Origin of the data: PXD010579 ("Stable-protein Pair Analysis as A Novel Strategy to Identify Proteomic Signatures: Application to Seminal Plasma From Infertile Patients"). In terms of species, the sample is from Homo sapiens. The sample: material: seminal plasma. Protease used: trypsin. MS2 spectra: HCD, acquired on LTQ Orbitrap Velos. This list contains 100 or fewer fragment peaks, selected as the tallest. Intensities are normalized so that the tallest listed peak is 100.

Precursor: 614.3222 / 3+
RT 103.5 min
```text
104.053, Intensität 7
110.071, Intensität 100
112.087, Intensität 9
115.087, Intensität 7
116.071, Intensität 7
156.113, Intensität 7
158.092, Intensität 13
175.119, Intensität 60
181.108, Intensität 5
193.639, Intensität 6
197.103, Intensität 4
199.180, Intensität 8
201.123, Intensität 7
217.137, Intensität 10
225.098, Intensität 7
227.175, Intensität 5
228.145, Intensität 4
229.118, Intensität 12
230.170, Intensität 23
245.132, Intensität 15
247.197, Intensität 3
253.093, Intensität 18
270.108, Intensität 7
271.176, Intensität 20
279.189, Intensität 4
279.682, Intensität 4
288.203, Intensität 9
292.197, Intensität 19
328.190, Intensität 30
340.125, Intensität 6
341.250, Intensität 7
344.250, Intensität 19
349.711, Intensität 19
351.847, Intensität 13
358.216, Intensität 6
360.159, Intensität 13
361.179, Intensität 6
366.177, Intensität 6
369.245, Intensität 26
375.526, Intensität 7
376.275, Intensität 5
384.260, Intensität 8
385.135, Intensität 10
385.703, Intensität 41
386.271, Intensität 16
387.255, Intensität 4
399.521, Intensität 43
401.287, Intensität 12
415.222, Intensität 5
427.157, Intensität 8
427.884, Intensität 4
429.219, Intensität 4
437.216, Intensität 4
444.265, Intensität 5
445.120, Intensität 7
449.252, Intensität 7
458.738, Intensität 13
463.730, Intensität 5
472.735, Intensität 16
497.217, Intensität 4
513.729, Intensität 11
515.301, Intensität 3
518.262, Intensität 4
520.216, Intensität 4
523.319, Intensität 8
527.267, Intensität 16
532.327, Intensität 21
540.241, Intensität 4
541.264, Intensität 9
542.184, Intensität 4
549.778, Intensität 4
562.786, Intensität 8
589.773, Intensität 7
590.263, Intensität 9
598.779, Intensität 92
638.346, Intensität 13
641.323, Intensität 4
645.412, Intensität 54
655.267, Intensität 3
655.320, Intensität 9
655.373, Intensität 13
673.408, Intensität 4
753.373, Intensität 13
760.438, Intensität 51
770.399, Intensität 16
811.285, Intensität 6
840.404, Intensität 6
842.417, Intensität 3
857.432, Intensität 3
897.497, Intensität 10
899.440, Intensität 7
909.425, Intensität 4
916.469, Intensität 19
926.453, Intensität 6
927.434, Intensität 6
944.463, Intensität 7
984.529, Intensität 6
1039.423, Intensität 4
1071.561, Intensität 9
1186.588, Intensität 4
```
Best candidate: [TMT6plex]-RPGDDSSHDLMLLR (confidence 99%)
PTMs: a TMT 6/10/11-plex tag on the N-terminus | Elemental formula: C74[13C]4H130N23[15N]O25S | Error: -0.9 ppm | Matched intensity: 73% | Backbone bonds with an ion: 11 of 13 | Source protein: Prostate-specific antigen (KLK3, P07288) | Location: 112-125 | Protein's organism: Homo sapiens | Specificity: one end was not made by the enzyme
Peak labels: 104.05 [immonium M], 110.07 [immonium H], 112.09 [immonium R-17], 158.09 [y1-17], 175.12 [y1], 193.64 [b1(2+)], 197.10 [internal SH-28], 199.18 [internal LL-28], 201.12 [internal DL-28], 217.14 [internal LM-28], 225.10 [internal SH], 227.18 [internal LL], 229.12 [internal DL], 230.17 [tag ion], 245.13 [internal LM], 253.09 [internal HD], 270.11 [internal PGD], 271.18 [y2-17], 288.20 [y2], 328.19 [b4(2+)], 340.13 [internal SHD], 358.22 [internal LML], 360.16 [internal DLM], 366.18 [internal HDL], 384.26 [y3-17], 385.14 [internal PGDD], 385.70 [b5(2+)], 386.27 [b1], 401.29 [y3], 427.16 [internal DSSH], 429.22 [b6(2+)], 449.25 [y7(2+)], 463.73 [b7-18(2+)], 472.74 [b7(2+)], 497.22 [internal HDLM], 515.30 [y4-17], 523.32 [b3-17], 532.33 [y4], 541.26 [b8(2+)], 589.77 [b9-18(2+)], 590.26 [b9-17(2+)], 598.78 [b9(2+)], 638.35 [b4-17], 645.41 [y5], 655.32 [b10(2+)], 655.37 [b4], 753.37 [b5-17], 760.44 [y6], 770.40 [b5], 840.40 [b6-17], 857.43 [b6], 897.50 [y7], 916.47 [a7], 926.45 [b7-18], 927.43 [b7-17], 944.46 [b7], 984.53 [y8], 1071.56 [y9], 1186.59 [y10]